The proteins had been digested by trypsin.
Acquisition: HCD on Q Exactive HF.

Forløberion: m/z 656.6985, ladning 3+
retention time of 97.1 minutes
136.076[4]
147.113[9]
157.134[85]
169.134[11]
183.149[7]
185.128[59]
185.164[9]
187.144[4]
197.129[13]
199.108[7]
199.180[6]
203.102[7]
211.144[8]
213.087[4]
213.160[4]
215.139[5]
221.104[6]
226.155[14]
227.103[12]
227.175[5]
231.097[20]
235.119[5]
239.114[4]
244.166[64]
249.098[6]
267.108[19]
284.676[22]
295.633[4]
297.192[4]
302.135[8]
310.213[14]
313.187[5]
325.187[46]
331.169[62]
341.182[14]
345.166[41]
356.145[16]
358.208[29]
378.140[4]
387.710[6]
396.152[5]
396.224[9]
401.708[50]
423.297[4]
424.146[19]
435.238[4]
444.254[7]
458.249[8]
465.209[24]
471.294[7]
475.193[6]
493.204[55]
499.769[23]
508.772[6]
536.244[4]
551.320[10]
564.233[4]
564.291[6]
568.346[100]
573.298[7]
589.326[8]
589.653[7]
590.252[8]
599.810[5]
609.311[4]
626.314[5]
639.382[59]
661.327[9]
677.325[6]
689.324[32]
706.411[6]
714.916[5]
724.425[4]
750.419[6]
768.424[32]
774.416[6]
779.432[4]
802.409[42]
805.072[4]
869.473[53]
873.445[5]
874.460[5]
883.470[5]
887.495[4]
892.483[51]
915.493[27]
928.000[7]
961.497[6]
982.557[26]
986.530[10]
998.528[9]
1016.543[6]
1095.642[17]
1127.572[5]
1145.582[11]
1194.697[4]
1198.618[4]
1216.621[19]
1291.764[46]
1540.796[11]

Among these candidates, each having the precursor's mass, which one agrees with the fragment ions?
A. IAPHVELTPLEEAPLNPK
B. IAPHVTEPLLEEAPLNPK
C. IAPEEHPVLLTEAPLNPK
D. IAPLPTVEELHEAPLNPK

C; IAPEEHPVLLTEAPLNPK. b and y ions with a match: 11 for A, 11 for B, 21 for C and 11 for D.

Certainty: firm, 99%
Fragment annotation:
ion	m/z
y1	147.113
a2	157.134
internal PV-CO	169.134
internal PL-CO	183.149
b2	185.128
internal VL-CO	185.164
internal LT-CO	187.144
internal PV	197.129
internal PE-CO	199.108
internal LL-CO	199.180
internal TE-CO	203.102
internal PL	211.144
internal TE-H2O	213.087
internal VL	213.160
internal LT	215.139
y2-H2O	226.155
internal PE	227.103
internal LL	227.175
internal TE	231.097
internal HP	235.119
internal EH-CO	239.114
y2	244.166
internal EH-H2O	249.098
internal EH	267.108
y5²⁺	284.676
internal TEA	302.135
internal PVL	310.213
internal PLN	325.187
y3-NH3	341.182
internal PEE	356.145
y3	358.208
internal EEH-H2O	378.140
internal EEH	396.152
internal APLN	396.224
internal PVLL	423.297
y8²⁺	435.238
y4	471.294
internal PEEH	493.204
y5-NH3	551.320
y5	568.346
y6	639.382
b6	677.325
internal PEEHPV	689.324
y13²⁺	714.916
y7-H2O	750.419
y7	768.424
y14²⁺	779.432
y8	869.473
b8	873.445
y16-H2O²⁺	883.470
y16²⁺	892.483
y17²⁺	928.000
y9	982.557
b9	986.530
y10	1095.642
y12	1291.764